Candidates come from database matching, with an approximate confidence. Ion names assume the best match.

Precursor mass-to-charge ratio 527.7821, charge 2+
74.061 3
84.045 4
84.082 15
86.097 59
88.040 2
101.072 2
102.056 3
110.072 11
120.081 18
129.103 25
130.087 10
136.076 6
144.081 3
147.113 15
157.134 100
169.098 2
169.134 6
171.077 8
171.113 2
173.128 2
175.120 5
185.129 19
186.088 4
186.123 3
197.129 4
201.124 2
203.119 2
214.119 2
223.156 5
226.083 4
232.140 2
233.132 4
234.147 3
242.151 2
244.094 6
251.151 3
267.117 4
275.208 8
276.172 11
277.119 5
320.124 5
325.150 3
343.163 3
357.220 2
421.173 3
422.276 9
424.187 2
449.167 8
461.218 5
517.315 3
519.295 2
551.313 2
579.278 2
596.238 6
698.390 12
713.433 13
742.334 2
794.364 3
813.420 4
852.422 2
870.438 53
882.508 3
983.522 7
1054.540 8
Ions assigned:
imm. E-H2O	84.045
imm. K-NH3	84.082
imm. L/I	86.097
imm. D	88.040
imm. E	102.056
imm. F	120.081
y1-H2O	129.103
y1-NH3	130.087
y1	147.113
a2	157.134
int. IG	171.113
b2	185.129
b3	242.151
y2	275.208
int. FK	276.172
int. FE	277.119
int. GDF	320.124
y3	422.276
int. FEF	424.187
int. GDFE	449.167
y5	698.390
y6	813.420
y7-H2O	852.422
y7	870.438
y8	983.522
Best hit: AIGDFEFKK
Confidence in the match: 0.99
Alternative assignments: none found
Modified residues: none; Mass error: +0.1 ppm; Share of listed intensity explained: 72%; Bonds covered: 7 of 8; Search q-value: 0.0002; Source protein: Protein phosphatase 2C homolog 2 (SMACR_06516, A0A8S8ZGC1); Protein positions: 195-203; Taxon: Sordaria macrospora

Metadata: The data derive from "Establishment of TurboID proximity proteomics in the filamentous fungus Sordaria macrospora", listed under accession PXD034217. The origin of the sample is Sordaria macrospora. Sample details: material: mycelium; medium: Sordaria Westergaard's medium with 50 nM biotin and 40 mg/L arginine; time: 4 days growth; treatment: biotin boost 10 µM, 30 min; extract: biotin affinity purification (Strep-Tactin). Enzyme: trypsin. Acquisition was done on Q Exactive HF. Fragment m/z values are singly charged equivalents where a charge could be assigned, and as recorded otherwise.